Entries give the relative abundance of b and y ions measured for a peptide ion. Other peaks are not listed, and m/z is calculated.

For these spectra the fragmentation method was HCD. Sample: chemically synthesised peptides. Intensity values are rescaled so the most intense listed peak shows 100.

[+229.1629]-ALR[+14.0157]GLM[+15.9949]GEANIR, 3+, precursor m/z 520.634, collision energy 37
[175.119,67] (y1),[288.203,10] (y2),[292.708,6] (b3++),[321.218,20] (b4++),[330.177,2] (y6++),[377.760,28] (b5++),
[402.246,13] (y3),[403.695,4] (y7++),[451.278,16] (b6++),[473.283,69] (y4),[479.789,9] (b7++),[544.310,30] (b8++),
[579.829,14] (b9++),[584.408,3] (b3),[602.326,20] (y5),[636.850,27] (b10++),[659.347,100] (y6),[693.392,4] (b11++),
[754.514,13] (b5),[806.383,12] (y7),[1272.693,2] (b10)

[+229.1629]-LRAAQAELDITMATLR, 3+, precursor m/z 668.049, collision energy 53
[175.119,100] (y1),[250.181,28] (b2++),[285.700,4] (b3++),[288.203,15] (y2),[296.168,1] (y5++),[321.218,11] (b4++),
[343.254,32] (b1),[385.248,29] (b5++),[389.251,6] (y3),[420.766,14] (b6++),[460.288,12] (y4),[485.288,31] (b7++),
[499.355,9] (b2),[541.830,7] (b8++),[570.393,3] (b3),[591.328,11] (y5),[599.343,48] (b9++),[641.430,18] (b4),
[692.376,9] (y6),[769.488,9] (b5),[805.460,7] (y7),[840.525,3] (b6),[920.487,3] (y8),[969.568,10] (b7),
[1197.679,5] (b9)

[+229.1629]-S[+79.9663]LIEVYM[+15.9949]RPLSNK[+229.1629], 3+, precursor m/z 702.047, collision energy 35
[376.276,70] (y1),[394.247,31] (y5++),[397.169,54] (b1),[472.298,23] (y6++),[490.319,23] (y2),[510.253,6] (b2),
[577.351,47] (y3),[623.337,24] (b3),[676.882,15] (y9++),[690.435,15] (y4),[741.403,10] (y10++),[752.379,28] (b4),
[787.488,100] (y5),[797.945,5] (y11++),[851.448,27] (b5),[854.487,12] (y12++),[1014.511,5] (b6)

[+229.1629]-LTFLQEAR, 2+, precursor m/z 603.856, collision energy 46
[175.119,94] (y1),[246.156,100] (y2),[343.254,47] (b1),[375.199,8] (y3),[382.208,1] (y6++),[444.302,71] (b2),
[503.257,8] (y4),[591.370,97] (b3),[616.341,9] (y5),[704.454,39] (b4),[763.410,10] (y6),[832.513,15] (b5),
[864.457,14] (y7),[961.556,4] (b6)

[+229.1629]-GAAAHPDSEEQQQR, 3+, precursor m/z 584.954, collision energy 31
[175.119,6] (y1),[319.185,34] (b5++),[358.229,2] (b2),[425.224,14] (b7++),[429.266,7] (b3),[431.236,4] (y3),
[500.303,81] (b4),[533.262,3] (b9++),[558.749,100] (y9++),[597.783,8] (b10++),[637.362,56] (b5),[661.812,3] (b11++),
[688.337,13] (y5),[817.380,8] (y6),[904.412,32] (y7),[1019.439,22] (y8),[1116.492,46] (y9)

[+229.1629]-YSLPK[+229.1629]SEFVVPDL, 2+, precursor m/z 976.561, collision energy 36
[247.129,13] (y2),[344.182,71] (y3),[393.234,30] (b1),[443.250,7] (y4),[480.266,39] (b2),[567.850,7] (b6++),
[593.350,36] (b3),[631.863,3] (y9++),[632.371,71] (b7++),[705.905,100] (b8++),[755.440,79] (b9++),[804.974,17] (b10++),
[1047.660,1] (b5),[1263.735,4] (b7),[1410.803,6] (b8),[1509.872,3] (b9)

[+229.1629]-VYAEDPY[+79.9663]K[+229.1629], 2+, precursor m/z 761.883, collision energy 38
[329.239,38] (b1),[376.276,25] (y1),[492.302,22] (b2),[563.339,14] (b3),[619.305,4] (y2),[692.382,16] (b4),
[716.358,100] (y3),[807.409,74] (b5),[831.385,7] (y4),[960.428,2] (y5),[1031.465,5] (y6),[1147.491,2] (b7),
[1194.528,7] (y7)